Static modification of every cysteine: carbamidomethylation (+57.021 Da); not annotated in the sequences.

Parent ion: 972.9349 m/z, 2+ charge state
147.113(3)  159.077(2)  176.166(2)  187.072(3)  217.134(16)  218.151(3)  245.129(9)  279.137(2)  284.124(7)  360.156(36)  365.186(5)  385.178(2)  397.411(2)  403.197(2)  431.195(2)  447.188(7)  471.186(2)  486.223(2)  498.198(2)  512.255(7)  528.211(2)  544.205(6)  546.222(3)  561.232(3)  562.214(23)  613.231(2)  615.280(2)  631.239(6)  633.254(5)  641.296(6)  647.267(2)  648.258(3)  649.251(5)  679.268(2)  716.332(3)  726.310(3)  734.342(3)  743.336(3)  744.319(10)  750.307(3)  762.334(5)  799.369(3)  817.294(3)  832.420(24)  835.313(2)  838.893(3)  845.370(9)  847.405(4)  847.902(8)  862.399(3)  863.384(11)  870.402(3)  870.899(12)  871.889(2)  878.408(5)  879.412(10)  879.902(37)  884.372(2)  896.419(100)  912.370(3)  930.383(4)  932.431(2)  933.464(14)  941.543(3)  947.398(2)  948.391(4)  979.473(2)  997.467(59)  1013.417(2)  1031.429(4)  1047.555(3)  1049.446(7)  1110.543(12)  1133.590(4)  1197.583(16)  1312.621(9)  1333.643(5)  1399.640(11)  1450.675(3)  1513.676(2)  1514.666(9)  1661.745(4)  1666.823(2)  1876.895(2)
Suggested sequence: GEPFDSN(deam)SITPGTEFM(ox)AK
Confidence: 0.99
PTMs: deamidation on N7 and oxidation on M16 | Share of listed intensity explained: 78% | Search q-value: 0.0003 | Protein match: 5'-3' exoribonuclease 1 (XRN1, P22147) | Residues: 125-142 | Species: Saccharomyces cerevisiae | Neutral mass: 1943.855 Da | Order not fixed by the main ion series: G1-E2, G12-T13
Ions assigned: {"y(1) +K": 147.113, "y(2) +A": 218.151, "y(3) +M(ox)": 365.186, "y(4) +F": 512.255, "y(5) +E": 641.296, "y(7) +GT": 799.369, "y(8) +P": 896.419, "y(9) +T": 997.467, "y(10) +I": 1110.543, "y(11) +S": 1197.583, "y(12) +N(deam)": 1312.621, "y(13) +S": 1399.640, "y(14) +D": 1514.666, "y(15) +F": 1661.745, "y(16)^2+ +P": 879.902, "b(2) +GE": 187.072, "b(3) +P": 284.124, "b(4) +F": 431.195, "b(5) +D": 546.222, "b(6) +S": 633.254, "b(8) +N(deam)S": 835.313, "b(9) +I": 948.391, "b(10) +T": 1049.446, "y(8)-CH4SO": 832.420, "y(8)-H2O": 878.408, "y(9)-CH4SO": 933.464, "y(11)-CH4SO": 1133.590, "y(14)-CH4SO": 1450.675, "y(16)-CH4SO^2+": 847.902, "y(16)-H2O^2+": 870.899, "b(5)-H2O": 528.211, "b(8)-H2O": 817.294, "b(9)-H2O": 930.383, "b(10)-H2O": 1031.429, "a(2)": 159.077, "a(4)": 403.197, "int PF-CO": 217.134, "int PF": 245.129, "int PFD": 360.156, "int PFDS": 447.188, "int PFDSN(deam)": 562.214, "int PFDSN(deam)S": 649.251}

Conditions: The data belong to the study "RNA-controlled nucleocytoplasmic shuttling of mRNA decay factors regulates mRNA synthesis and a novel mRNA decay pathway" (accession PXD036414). Sample species: Saccharomyces cerevisiae. Conditions of this sample: treatment: anti-FLAG pull-down (bait Xrn1-FLAG); extract: SDS-PAGE in-gel tryptic digest. The protein sample was treated with trypsin for digestion. MS/MS on Q Exactive, fragmentation by HCD.